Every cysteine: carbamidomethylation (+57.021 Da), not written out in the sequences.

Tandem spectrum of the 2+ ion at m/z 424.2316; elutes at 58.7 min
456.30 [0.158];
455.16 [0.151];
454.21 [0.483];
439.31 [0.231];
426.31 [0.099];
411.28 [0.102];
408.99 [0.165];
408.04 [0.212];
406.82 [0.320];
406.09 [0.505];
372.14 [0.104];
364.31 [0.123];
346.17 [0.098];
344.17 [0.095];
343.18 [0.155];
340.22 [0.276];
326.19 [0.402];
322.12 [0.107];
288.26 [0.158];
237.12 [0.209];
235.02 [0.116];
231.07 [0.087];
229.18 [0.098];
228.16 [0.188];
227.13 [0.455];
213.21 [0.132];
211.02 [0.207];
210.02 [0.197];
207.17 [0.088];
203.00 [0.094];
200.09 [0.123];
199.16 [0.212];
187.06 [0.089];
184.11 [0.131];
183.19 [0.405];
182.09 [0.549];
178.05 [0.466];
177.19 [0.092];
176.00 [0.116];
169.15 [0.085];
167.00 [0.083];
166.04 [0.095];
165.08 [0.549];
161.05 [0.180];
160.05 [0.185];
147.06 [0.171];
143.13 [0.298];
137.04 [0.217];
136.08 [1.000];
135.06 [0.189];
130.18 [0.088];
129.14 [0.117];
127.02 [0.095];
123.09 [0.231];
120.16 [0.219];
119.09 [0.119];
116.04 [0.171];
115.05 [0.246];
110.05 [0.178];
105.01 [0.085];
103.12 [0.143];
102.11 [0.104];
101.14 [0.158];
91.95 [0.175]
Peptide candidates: not identified
Observed mass: 846.449 Da

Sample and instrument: Enzyme: trypsin. Peptides were fragmented with HCD. MS2 resolution: low (0.5 m/z tolerance).